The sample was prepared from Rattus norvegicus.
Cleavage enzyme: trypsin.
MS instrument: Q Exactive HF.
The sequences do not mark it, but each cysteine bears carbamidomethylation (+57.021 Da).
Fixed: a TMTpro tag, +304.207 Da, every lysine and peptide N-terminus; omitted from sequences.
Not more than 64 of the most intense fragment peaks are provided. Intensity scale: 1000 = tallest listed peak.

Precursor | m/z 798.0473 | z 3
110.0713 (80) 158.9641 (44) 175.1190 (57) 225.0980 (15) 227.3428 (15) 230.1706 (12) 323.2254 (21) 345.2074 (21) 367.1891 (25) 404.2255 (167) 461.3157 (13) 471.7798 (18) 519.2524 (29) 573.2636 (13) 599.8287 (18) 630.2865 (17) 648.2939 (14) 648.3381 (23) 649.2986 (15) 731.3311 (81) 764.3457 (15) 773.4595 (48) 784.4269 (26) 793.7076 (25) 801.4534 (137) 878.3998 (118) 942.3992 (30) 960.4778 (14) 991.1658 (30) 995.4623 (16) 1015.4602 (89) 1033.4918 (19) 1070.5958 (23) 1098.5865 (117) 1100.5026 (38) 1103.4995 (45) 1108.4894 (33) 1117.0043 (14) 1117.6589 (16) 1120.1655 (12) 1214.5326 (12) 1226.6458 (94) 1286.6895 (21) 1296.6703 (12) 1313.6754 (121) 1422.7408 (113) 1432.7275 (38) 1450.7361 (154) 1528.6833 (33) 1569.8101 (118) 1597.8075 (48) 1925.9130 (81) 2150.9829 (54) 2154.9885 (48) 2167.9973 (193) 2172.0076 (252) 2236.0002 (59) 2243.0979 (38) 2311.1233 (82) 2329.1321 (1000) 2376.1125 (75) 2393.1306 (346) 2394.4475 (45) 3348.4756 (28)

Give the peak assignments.
175.1190,y1
404.2255,y4
519.2524,y5
648.2939,y6
942.3992,y8
461.3157,b1
801.4534,b5
1098.5865,b8
1226.6458,b9
1313.6754,b10
1450.7361,b11
1597.8075,b12
630.2865,y6-18
731.3311,y7-64
878.3998,y8-64
1015.4602,y9-64
784.4269,b5-17
648.3381,b10-18^2+
1432.7275,b11-18
1100.5026,b18-18^2+
773.4595,a5
1070.5958,a8
1422.7408,a11
1569.8101,a12
110.0713,immonium H

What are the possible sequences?
  RGPGEPAEQSHFM(ox)EDGTAR, probability 99%

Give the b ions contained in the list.
b1, b5, b8, b9, b10, b11 and b12.

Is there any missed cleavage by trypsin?
Missed cleavage count: 1; located after R1.

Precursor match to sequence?
Calc. m/z 798.0472, error +0.1 ppm.